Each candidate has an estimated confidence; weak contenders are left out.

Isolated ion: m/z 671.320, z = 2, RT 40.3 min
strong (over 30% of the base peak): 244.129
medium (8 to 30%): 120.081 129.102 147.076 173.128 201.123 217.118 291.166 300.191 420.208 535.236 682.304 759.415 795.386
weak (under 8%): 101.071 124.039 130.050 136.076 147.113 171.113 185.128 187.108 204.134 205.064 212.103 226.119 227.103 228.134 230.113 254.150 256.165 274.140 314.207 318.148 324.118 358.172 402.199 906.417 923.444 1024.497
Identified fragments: 147.113 [y1+]; 204.134 [y2+]; 291.166 [y3+]; 420.208 [y4+]; 535.236 [y5+]; 682.304 [y6+]; 795.386 [y7+]; 923.444 [y8+]; 1024.497 [y9+]; 171.113 [b2+]; 318.148 [b3+]; 129.102 [y1-H2O+]; 187.108 [y2-NH3+]; 274.140 [y3-NH3+]; 402.199 [y4-H2O+]; 906.417 [y8-NH3+]; 254.150 [b3-CH4SO+]; 101.071 [Q immonium]; 120.081 [F immonium]
Rank 1: LGM[Oxidation]TQIFDESGK
Certainty: 0.99
Molecular formula: C57H92N14O21S | Calculated monoisotopic mass: 1340.6282 Da | Share of listed intensity explained: 38% | Bond coverage: 10 of 11 | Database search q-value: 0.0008 | Protein's organism: Synechococcus elongatus | Stretches of unproven order: L1-G2

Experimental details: Taxon: Synechococcus elongatus PCC 7942 = FACHB-805. Isolated thylakoid membranes digested in-solution with trypsin (Rapigest, ammonium bicarbonate), C18 StageTip desalting; nanoLC-MS/MS on a Q Exactive in data-dependent top-10 mode; label-free quantification in Progenesis QI. Conditions of this sample: strain: PCC 7942; material: isolated thylakoid membranes; genotype: wild type; medium: BG11; treatment: growth light (40 µmol photons m-2 s-1); time: 14 days. The proteins were cleaved with trypsin. Measurements were performed with Q Exactive as the instrument.